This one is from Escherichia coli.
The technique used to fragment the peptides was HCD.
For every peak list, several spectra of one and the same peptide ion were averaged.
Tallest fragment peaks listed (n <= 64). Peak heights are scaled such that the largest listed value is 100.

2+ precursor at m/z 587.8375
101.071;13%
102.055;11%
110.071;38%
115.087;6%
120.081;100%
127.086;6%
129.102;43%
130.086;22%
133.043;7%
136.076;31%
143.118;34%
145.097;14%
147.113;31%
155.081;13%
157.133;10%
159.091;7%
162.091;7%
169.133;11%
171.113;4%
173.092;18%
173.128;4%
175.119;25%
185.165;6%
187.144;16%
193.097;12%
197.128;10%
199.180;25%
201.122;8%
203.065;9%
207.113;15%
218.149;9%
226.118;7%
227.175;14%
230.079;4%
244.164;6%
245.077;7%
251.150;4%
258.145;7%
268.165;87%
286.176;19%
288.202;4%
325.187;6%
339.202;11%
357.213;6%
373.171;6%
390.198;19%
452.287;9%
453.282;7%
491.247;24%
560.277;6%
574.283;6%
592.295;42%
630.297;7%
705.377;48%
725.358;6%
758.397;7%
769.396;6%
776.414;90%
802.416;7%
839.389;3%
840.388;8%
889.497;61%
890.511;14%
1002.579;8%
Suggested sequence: ATILALTTNEK, confident, 99%
Calculated monoisotopic mass: 1173.6605 Da; Residues whose order the peaks leave open: A1-T2, N9-E10
What each peak is: 102.055: imm E | 129.102: y1-H2O | 130.086: y1-NH3 | 145.097: a2 | 147.113: y1 | 155.081: b2-H2O | 173.092: b2 | 199.180: internal IL-CO | 227.175: internal IL | 258.145: y2-H2O | 268.165: b3-H2O | 286.176: b3 | 373.171: y3-NH3 | 390.198: y3 | 452.287: b5-H2O | 491.247: y4 | 574.283: y5-H2O | 592.295: y5 | 705.377: y6 | 758.397: y7-H2O | 776.414: y7 | 889.497: y8 | 890.511: y8 M+1 | 1002.579: y9